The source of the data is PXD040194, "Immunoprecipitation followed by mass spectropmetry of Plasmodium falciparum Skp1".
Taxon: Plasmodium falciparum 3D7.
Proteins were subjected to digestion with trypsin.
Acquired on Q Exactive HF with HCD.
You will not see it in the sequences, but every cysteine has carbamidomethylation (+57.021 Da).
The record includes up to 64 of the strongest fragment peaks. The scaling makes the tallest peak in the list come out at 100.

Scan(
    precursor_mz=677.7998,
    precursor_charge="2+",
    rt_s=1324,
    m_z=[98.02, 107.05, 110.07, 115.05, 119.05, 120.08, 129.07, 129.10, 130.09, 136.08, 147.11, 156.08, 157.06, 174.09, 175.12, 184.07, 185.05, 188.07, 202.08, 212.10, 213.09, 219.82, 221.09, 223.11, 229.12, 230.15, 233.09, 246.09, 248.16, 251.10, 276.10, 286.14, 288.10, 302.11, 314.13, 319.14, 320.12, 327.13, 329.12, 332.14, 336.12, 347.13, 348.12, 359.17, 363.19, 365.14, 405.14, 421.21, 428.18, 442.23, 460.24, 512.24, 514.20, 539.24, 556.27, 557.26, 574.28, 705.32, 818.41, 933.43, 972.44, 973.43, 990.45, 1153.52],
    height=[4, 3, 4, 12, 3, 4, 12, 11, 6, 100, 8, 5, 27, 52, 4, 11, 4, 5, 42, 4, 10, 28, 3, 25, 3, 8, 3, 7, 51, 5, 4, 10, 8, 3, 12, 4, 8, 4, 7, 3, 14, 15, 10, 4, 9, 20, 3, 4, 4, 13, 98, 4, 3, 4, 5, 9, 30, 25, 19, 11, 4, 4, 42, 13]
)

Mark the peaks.
y1-H2O = 129.10, y1-NH3 = 130.09, Imm-Y = 136.08, y1 = 147.11, a2 = 174.09, b2-H2O = 184.07, b2-NH3 = 185.05, b2 = 202.08, NP internal = 212.10, PD internal = 213.09, YG internal = 221.09, SY-CO internal = 223.11, DL internal = 229.12, y2-H2O = 230.15, SY-H2O internal = 233.09, MN internal = 246.09, y2 = 248.16, SY internal = 251.10, GDL internal = 286.14, PDT internal = 314.13, NPD internal = 327.13, YGD internal = 336.12, b3-H2O = 347.13, b3-NH3 = 348.12, LMN internal = 359.17, y3 = 363.19, b3 = 365.14, b4-NH3 = 405.14, NPDT internal = 428.18, y4-H2O = 442.23, y4 = 460.24, y5-H2O = 556.27, y5-NH3 = 557.26, y5 = 574.28, y6 = 705.32, y7 = 818.41, y8 = 933.43, y9-H2O = 972.44, y9-NH3 = 973.43, y9 = 990.45, y10 = 1153.52

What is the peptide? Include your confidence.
{"NSYGDLMNPDTK": "99%"}

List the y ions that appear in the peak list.
y1, y2, y3, y4, y5, y6, y7, y8, y9 and y10.